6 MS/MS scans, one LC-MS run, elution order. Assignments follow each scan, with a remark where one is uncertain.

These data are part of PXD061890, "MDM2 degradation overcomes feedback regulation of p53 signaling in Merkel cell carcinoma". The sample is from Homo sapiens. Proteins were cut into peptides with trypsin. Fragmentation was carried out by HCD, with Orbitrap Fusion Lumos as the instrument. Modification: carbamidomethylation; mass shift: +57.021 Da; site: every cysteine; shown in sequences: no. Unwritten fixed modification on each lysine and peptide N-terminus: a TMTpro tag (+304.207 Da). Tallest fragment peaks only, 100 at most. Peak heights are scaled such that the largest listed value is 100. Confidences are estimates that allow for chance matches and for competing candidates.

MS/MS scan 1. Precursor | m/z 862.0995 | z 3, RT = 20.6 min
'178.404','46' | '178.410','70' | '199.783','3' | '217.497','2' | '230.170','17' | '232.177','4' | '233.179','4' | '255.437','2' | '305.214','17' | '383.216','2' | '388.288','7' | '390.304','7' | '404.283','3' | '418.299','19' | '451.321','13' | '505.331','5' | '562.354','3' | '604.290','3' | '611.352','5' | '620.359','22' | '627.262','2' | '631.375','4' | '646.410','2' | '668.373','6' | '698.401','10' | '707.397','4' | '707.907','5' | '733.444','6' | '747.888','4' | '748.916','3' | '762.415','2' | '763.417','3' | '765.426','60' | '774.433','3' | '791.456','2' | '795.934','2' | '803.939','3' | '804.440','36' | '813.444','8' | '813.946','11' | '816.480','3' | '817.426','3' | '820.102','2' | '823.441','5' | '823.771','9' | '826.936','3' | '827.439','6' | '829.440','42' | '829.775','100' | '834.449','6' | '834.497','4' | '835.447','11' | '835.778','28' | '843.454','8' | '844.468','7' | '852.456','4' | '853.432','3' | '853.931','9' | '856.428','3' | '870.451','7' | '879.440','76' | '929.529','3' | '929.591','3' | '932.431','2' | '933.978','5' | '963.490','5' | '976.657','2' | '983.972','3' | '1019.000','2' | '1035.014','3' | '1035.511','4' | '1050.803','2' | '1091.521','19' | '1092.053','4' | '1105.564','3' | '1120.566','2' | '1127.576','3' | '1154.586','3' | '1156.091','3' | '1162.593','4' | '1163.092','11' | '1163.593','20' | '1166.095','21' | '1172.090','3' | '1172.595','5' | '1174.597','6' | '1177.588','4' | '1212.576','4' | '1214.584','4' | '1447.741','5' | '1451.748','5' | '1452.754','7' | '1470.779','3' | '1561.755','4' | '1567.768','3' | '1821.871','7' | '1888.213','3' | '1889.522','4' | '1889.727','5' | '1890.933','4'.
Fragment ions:
451.321 y1
611.352 y2
668.373 y3
765.426 y4
383.216 y4 2+
932.431 y5
853.432 y9 2+
418.299 b1
505.331 b2
620.359 b3
707.397 b4
879.440 b6
1091.521 b8
762.415 b9 2+
826.936 b10 2+
834.449 y5-H3PO4
963.490 y6-H3PO4
698.401 y7-H3PO4 2+
804.440 y9-H3PO4 2+
933.978 y12-H3PO4 2+
1035.014 y14-H3PO4 2+
390.304 a1
829.440 precursor-H3PO4 3+
856.428 precursor-NH3 3+
774.433 int(PDKE)
305.214 tag ion
827.439 b10 2+ isotope
829.775 precursor-H3PO4 3+ isotope
1035.511 y14-H3PO4 2+ isotope
Likeliest peptide: LSDSGDPDKES[+79.9663]PGCK
Confidence: 99%
Chemical formula: C87[13C]21H178N21[15N]6O40PS
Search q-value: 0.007
Residues whose order the peaks leave open: G5-D6, P7-D8

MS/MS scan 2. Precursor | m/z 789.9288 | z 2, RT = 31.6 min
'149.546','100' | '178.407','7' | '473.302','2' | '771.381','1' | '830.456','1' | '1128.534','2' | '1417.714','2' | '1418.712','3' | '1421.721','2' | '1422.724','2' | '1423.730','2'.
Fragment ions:
830.456 y4
1128.534 b7
Likeliest peptide: TIDDLEDK + a sodium ion in place of a proton (+21.982 Da) (site open)
Confidence: 40%

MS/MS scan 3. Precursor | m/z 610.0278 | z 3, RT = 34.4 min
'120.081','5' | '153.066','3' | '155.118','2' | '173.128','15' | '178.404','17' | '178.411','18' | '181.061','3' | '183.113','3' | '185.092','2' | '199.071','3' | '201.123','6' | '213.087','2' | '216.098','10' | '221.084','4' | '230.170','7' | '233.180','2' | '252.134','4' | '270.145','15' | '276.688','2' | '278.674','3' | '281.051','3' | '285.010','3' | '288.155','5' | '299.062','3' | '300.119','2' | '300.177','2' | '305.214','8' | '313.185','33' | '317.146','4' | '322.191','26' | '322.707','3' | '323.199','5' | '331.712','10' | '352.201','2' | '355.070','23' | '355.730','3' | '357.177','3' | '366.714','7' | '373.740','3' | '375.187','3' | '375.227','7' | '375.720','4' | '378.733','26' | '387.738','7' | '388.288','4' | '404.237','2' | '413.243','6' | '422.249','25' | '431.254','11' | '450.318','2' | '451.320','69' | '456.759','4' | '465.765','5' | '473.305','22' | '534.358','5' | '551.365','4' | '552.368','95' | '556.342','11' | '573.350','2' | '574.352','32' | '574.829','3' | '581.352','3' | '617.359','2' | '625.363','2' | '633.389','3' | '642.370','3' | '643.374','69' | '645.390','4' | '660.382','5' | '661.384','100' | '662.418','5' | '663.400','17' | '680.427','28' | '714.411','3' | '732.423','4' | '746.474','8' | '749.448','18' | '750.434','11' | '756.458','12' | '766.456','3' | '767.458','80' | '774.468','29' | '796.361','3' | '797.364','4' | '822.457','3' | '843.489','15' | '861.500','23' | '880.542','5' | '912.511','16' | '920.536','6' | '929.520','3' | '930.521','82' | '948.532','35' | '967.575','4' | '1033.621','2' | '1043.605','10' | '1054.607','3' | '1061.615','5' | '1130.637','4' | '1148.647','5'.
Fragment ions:
451.320 y1
552.368 y2
276.688 y2 2+
680.427 y3
767.458 y4
880.542 y5
967.575 y6
1054.607 y7
473.305 b2
574.352 b3
661.384 b4
774.468 b5
861.500 b6
948.532 b7
1061.615 b8
1148.647 b9
534.358 y2-H2O
662.418 y3-H2O
663.400 y3-NH3
331.712 y3-H2O 2+
749.448 y4-H2O
750.434 y4-NH3
375.227 y4-H2O 2+
375.720 y4-NH3 2+
556.342 b3-H2O
643.374 b4-H2O
756.458 b5-H2O
843.489 b6-H2O
930.521 b7-H2O
1043.605 b8-H2O
1130.637 b9-H2O
633.389 a4
746.474 a5
920.536 a7
1033.621 a8
173.128 int(SI-CO)
183.113 int(SI-H2O)
201.123 int(SI)
216.098 int(SQ)
270.145 int(SIS-H2O)
288.155 int(SIS)
317.146 int(SQT)
375.187 int(SISS)
305.214 tag ion
Likeliest peptide: PATSISSISQTK
Confidence: 99%
Chemical formula: C67[13C]14H140N16[15N]4O26
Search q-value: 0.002
Residues whose order the peaks leave open: P1-A2

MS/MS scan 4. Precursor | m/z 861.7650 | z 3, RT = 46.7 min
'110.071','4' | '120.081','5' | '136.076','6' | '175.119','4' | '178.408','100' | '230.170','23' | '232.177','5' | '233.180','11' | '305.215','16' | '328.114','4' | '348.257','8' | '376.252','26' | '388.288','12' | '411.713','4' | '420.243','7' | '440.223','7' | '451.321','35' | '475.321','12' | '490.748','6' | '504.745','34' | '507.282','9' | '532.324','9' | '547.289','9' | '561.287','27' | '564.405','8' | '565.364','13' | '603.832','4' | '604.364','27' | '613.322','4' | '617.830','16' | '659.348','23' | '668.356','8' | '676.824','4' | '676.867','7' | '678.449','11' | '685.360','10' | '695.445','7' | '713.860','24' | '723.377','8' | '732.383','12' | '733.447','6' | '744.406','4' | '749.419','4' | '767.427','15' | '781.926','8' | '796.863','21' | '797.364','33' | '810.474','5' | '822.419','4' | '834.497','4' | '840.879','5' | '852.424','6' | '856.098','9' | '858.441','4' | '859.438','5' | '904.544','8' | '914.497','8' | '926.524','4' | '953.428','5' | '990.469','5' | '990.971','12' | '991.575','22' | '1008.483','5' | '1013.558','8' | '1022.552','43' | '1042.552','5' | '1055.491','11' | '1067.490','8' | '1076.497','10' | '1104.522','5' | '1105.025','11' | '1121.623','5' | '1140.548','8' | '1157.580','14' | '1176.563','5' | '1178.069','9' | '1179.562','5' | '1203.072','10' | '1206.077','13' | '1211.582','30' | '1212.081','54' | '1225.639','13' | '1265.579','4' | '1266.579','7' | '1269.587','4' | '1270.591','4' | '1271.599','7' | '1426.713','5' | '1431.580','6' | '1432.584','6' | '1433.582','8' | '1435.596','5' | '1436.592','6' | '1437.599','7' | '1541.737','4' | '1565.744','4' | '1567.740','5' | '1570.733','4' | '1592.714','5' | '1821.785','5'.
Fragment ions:
451.321 y1
565.364 y2
678.449 y3
926.524 y5
1013.558 y6
507.282 y6 2+
1225.639 y8
613.322 y8 2+
1426.713 y10
713.860 y10 2+
1541.737 y11
990.469 y14 2+
1104.522 y16 2+
376.252 b1
475.321 b2
604.364 b3
767.427 b4
914.497 b5
1042.552 b6
1157.580 b7
1570.733 b11
749.419 b4-H2O
1140.548 b7-NH3
348.257 a1
856.098 precursor-NH3 3+
120.081 immonium F
136.076 immonium Y
305.215 tag ion
990.971 y14 2+ isotope
1105.025 y16 2+ isotope
Likeliest peptide: AVEYFQDNSPDSPELNK and a sodium ion in place of a proton (+21.982 Da), position not fixed by the fragments
Confidence: 90%

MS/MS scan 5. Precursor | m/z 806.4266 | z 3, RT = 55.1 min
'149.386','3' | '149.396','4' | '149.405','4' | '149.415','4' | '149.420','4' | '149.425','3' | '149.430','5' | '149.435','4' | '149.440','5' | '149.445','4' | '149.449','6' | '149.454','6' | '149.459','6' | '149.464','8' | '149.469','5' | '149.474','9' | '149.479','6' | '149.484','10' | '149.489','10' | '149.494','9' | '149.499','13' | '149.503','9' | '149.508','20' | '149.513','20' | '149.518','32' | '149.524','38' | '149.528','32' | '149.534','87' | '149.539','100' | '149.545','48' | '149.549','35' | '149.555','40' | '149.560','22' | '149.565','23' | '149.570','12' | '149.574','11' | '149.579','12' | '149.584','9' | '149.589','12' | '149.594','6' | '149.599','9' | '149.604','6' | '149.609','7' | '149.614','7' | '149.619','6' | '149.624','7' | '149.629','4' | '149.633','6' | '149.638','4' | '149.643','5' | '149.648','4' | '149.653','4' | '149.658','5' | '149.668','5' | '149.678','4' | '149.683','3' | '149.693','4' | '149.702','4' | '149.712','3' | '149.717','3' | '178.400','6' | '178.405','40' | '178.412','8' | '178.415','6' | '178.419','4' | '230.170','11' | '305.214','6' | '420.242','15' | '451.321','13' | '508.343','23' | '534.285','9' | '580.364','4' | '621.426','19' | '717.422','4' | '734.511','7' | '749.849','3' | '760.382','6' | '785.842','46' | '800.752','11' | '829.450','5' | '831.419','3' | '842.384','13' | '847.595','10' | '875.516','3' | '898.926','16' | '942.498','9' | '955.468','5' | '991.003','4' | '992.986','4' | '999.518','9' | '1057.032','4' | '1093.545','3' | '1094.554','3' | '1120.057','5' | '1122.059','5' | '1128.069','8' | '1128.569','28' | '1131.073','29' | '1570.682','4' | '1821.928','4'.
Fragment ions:
451.321 y1
508.343 y2
621.426 y3
734.511 y4
847.595 y5
829.450 y12 2+
942.498 y14 2+
999.518 y15 2+
420.242 b1
534.285 b2
760.382 b4
831.419 b5
1570.682 b11
991.003 y15-NH3 2+
800.752 precursor-NH3 3+
305.214 tag ion
Likeliest peptide: DNPEATQQMNDLIIGK plus a sodium ion in place of a proton (+21.982 Da), site not determined
Confidence: 40%

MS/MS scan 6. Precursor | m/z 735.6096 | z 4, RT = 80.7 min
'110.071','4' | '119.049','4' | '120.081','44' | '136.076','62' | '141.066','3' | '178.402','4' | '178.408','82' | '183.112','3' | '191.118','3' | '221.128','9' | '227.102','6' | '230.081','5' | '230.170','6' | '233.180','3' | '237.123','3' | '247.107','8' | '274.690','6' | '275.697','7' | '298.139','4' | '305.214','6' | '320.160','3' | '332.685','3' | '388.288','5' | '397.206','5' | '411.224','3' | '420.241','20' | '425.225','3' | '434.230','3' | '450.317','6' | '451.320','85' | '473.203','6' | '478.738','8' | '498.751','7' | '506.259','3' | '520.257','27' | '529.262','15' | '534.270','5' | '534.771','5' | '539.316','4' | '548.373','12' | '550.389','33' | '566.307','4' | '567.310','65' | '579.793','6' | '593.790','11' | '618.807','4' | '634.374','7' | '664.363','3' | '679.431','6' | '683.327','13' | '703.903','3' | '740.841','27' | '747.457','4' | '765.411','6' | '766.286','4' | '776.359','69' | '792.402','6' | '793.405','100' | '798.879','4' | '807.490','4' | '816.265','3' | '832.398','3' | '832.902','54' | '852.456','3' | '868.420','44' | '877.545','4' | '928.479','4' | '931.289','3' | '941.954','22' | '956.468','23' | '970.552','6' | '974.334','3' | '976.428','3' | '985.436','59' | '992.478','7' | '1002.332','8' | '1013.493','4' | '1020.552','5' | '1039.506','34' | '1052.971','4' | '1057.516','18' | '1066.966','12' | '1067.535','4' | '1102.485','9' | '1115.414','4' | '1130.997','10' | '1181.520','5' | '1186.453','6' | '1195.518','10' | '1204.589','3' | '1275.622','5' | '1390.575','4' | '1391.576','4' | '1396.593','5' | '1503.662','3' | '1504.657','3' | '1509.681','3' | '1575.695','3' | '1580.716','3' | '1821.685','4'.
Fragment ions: nothing assigned
Likeliest peptide: unassigned